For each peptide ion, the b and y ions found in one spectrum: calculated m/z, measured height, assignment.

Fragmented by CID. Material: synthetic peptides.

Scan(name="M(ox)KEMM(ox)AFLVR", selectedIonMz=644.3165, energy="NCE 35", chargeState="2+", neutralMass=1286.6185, peak_mz=[274.19,276.14,387.27,405.18,534.34,536.22,570.80,605.38,752.41,754.29,883.45,901.36,1012.50,1014.45,1113.51], i=[9,27,45,36,27,9,18,55,27,18,82,18,100,9,27], assignment=["y2","b2","y3","b3","y4","b4","y9^2","y5","y6","b6","y7","b7","y8","b8","b9"])

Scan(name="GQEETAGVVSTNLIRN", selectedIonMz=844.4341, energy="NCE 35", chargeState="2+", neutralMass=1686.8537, peak_mz=[289.16,315.13,402.25,444.17,458.76,515.33,545.22,572.33,616.26,622.85,629.37,673.28,687.37,730.42,751.89,772.35,778.41,815.92,817.45,871.42,916.52,958.45,1015.59,1059.50,1072.61,1143.65,1173.54,1244.70,1286.62,1373.74,1399.71,1502.78], i=[14,2,10,4,1,9,3,1,12,1,16,6,1,28,6,42,75,7,95,34,100,12,12,5,56,18,4,12,11,4,23,1], assignment=["y2","b3","y3","b4","y8^2","y4","b5","y11^2","b6","y12^2","y5","b7","y13^2","y6","y14^2","b8","b15^2","y15^2","y7","b9","y8","b10","y9","b11","y10","y11","b12","y12","b13","y13","b14","y14"])

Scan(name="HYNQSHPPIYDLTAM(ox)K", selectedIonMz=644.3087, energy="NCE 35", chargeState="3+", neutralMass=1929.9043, peak_mz=[301.13,384.16,466.23,534.28,537.76,543.23,579.32,582.80,619.29,630.26,676.80,694.34,733.35,767.32,783.87,815.90,819.39,857.41,892.91,897.43,1067.54,1164.60], i=[10,12,1,4,6,4,14,100,1,7,22,1,4,57,7,25,6,4,12,29,7,10], assignment=["b2","b6^2","y4","y9^2","b9^2","b4","y5","y10^2","b10^2","b5","b11^2","y6","b12^2","b6","b13^2","y14^2","b14^2","y7","b15^2","y15^2","y9","y10"])

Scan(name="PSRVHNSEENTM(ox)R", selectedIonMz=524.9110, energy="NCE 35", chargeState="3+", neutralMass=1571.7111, peak_mz=[175.12,289.16,341.19,346.19,389.70,423.20,440.26,441.68,454.22,498.71,518.74,537.24,567.24,575.77,577.32,616.77,626.29,666.29,691.36,694.82,699.81,738.34,795.33,882.36,996.41], i=[1,5,1,18,15,3,4,2,17,21,100,6,2,4,11,2,2,13,3,2,2,5,8,7,2], assignment=["y1","b5^2","b3","b6^2","b7^2","y3","b4","y7^2","b8^2","y8^2","b9^2","y4","y9^2","b10^2","b5","y10^2","b11^2","y5","b6","y11^2","b12^2","y12^2","y6","y7","y8"])

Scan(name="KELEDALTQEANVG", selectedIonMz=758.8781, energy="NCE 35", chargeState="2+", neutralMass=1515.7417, peak_mz=[489.23,500.27,579.29,614.81,615.30,617.29,671.83,686.34,718.34,721.36,799.42,831.42,900.47,902.46,1028.53,1157.57,1228.61,1342.65], i=[2,3,2,1,6,4,12,6,10,100,21,2,8,2,8,4,6,2], assignment=["y5","b4","b10^2","b11^2","b5","y6","b12^2","b6","y7","b13^2","b7","y8","b8","y9","b9","b10","b11","b12"])

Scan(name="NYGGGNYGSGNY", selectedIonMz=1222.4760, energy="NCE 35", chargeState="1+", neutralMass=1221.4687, peak_mz=[392.16,440.18,449.18,497.20,563.22,660.26,726.28,774.31,783.31,831.33,870.34,888.35,927.36,945.37,1041.40,1108.43], i=[1,1,7,7,5,37,34,10,7,11,15,18,22,100,52,38], assignment=["b4","y4","b5","y5","b6","y6","b7","y7","b8","y8","b9","y9","b10","y10","b11","y11"])

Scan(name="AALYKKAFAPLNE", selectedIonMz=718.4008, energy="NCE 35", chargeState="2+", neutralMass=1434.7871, peak_mz=[256.17,262.10,373.73,375.19,419.23,445.24,472.24,509.29,531.31,543.28,547.32,587.85,590.82,644.87,647.36,675.42,682.88,690.35,746.46,761.38,889.48,893.52,964.56,1017.57,1061.61,1174.70,1180.64,1293.72], i=[6,12,2,3,7,2,64,2,7,27,5,11,9,16,15,12,26,9,12,3,21,36,100,23,3,11,8,2], assignment=["b3","y2","b7^2","y3","b4","y8^2","y4","y9^2","b10^2","y5","b5","b11^2","y10^2","b12^2","y11^2","b6","y12^2","y6","b7","y7","y8","b8","b9","y9","b10","b11","y10","y11"])

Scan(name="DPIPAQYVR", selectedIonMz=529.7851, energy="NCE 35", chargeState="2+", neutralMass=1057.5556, peak_mz=[175.12,213.09,326.17,367.20,423.75,437.25,472.27,494.26,565.31,636.35,733.40,846.48,884.45], i=[2,4,26,10,18,2,3,1,1,2,100,2,1], assignment=["y1","b2","b3","y6^2","y7^2","y3","y8^2","b5","y4","y5","y6","y7","b8"])

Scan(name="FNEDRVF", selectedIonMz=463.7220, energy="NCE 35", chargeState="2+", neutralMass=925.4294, peak_mz=[166.09,262.12,265.15,331.65,381.18,390.19,391.16,421.26,506.19,536.28,662.29,665.33,761.36,779.37], i=[39,49,8,2,23,21,15,10,3,31,7,100,51,16], assignment=["y1","b2","y2","b5^2","b6^2","y6^2","b3","y3","b4","y4","b5","y5","b6","y6"])

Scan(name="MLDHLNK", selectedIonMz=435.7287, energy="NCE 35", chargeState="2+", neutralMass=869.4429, peak_mz=[147.11,245.13,249.11,256.15,261.16,305.65,313.67,360.16,362.68,370.21,374.24,497.22,511.30,610.30,626.33,724.34,739.41], i=[6,18,2,2,11,2,12,11,6,21,11,8,22,15,100,21,31], assignment=["y1","b2","b4^2","y4^2","y2","b5^2","y5^2","b3","b6^2","y6^2","y3","b4","y4","b5","y5","b6","y6"])